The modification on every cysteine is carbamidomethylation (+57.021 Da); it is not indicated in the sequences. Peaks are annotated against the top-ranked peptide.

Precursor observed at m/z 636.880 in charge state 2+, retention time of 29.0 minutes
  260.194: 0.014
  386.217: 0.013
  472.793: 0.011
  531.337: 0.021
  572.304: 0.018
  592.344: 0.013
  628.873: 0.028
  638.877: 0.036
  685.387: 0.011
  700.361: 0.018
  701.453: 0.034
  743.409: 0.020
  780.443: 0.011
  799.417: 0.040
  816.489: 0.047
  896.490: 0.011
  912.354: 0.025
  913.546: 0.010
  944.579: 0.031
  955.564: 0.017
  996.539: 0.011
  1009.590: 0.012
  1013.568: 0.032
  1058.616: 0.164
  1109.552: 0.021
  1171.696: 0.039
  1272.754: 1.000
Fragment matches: y2 at 260.19 | y9 2+ at 472.79 | b5 at 572.30 | y7 at 701.45 | y8 at 816.49 | b9-H2O at 896.49 | y9 at 944.58 | b10-NH3 at 996.54 | b10 at 1013.57 | y10 at 1058.62 | y11 at 1171.70 | precursor at 1272.75
Match: TINKN[Deamidated]GITAVLK - confident, 99%
PTMs: deamidation on N5
Chemical formula: C56H101N15O18
From protein: Large ribosomal subunit protein bL28 (rpmB, A5F9Z1)
Organism: Flavobacterium johnsoniae
Observed mass: 1271.745 Da

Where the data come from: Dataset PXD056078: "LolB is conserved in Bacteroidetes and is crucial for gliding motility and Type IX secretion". The biological source of the sample is Flavobacterium johnsoniae. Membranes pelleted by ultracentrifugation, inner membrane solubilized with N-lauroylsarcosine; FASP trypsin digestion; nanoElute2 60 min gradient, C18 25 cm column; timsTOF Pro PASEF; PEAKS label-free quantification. The peptides come from proteins digested with trypsin. Acquisition was done on timsTOF Pro.